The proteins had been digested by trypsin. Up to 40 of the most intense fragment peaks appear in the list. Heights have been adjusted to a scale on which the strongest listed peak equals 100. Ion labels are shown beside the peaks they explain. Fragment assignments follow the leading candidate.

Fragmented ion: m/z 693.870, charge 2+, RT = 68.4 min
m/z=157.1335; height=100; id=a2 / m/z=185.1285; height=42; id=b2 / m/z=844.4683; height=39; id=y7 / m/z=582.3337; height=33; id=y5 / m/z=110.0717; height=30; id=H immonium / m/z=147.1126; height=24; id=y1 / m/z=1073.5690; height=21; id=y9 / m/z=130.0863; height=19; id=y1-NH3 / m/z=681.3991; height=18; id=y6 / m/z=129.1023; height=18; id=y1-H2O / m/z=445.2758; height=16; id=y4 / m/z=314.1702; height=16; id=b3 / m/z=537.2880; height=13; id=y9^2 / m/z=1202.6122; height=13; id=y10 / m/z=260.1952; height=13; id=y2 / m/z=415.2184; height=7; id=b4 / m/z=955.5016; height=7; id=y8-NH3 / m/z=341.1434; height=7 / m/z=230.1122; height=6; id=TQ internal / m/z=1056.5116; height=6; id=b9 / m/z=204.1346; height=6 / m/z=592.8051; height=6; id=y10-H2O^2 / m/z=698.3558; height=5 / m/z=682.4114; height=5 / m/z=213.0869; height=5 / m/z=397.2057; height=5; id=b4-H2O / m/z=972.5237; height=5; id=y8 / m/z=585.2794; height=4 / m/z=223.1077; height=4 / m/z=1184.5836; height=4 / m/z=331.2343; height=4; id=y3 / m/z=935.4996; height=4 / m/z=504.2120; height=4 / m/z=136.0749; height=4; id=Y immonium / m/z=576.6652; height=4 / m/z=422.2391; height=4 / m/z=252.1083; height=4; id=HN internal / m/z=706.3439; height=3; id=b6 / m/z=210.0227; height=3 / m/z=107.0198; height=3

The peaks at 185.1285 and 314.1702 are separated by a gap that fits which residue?
The gap amounts to 129.0417; the matching residue is glutamate (E) at residue mass 129.0426.

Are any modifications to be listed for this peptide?
None.

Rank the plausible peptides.
ALETQYVHNALK (very high, 99%)

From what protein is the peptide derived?
Sodium:calcium antiporter (BB468_04475, A0AB36S3F7, Helicobacter pylori), residues 382 to 393; it is shared, with other genes numbering 19.

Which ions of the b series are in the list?
b2, b3, b4, b6 and b9.